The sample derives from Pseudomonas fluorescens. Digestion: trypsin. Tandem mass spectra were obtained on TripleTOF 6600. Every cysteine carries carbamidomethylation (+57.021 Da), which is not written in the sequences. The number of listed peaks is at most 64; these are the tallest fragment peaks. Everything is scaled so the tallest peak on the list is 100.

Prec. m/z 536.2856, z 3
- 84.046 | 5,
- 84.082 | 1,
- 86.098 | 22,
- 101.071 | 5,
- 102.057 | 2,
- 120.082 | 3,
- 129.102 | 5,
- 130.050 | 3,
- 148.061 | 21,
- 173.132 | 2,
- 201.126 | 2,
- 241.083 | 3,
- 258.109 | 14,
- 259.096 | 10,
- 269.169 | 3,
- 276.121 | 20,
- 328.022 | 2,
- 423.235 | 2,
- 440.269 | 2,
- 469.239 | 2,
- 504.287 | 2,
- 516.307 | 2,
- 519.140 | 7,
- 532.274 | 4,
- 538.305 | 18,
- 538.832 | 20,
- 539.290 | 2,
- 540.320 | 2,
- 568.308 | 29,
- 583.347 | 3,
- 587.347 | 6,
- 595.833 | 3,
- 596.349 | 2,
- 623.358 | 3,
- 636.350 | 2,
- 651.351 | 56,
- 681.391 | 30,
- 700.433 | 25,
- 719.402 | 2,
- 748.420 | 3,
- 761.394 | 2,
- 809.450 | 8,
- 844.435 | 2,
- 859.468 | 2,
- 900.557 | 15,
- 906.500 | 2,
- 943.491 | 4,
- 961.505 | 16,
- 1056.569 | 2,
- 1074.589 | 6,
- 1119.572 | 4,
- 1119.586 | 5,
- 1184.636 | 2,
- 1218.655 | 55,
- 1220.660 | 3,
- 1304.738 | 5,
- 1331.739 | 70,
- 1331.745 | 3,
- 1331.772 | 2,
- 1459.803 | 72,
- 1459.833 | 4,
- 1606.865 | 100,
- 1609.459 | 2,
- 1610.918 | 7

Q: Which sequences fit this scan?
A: FKFDIPKGADVIQE
Confidence in the match: firm

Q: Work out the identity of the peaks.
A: 84.05: E-H2O immonium; 84.08: K-NH3 immonium; 86.10: L/I immonium; 101.07: Q immonium; 120.08: F immonium; 130.05: y1-H2O+; 148.06: y1+; 258.11: y2-H2O+; 259.10: y2-NH3+; 276.12: y2+; 423.24: b3+; 469.24: internal PKGAD; 504.29: internal KFDI; 568.31: internal PKGADV; 623.36: a5+; 651.35: b5+; 859.47: y8+; 1119.59: b10+; 1184.64: y11+; 1218.66: b11+; 1331.74: b12+; 1459.80: b13+

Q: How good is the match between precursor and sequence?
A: Calc. m/z 536.2874, error -3.3 ppm.

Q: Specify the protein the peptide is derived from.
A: Outer-membrane lipoprotein carrier protein (lolA, Q3KA81), residues 193 to 206.

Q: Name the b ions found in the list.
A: b3, b5, b10, b11, b12 and b13.

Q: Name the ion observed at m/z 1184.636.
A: m/z 1184.636 is assigned as y11+, that is, the last 11 residues (DIPKGADVIQE), charge 1+.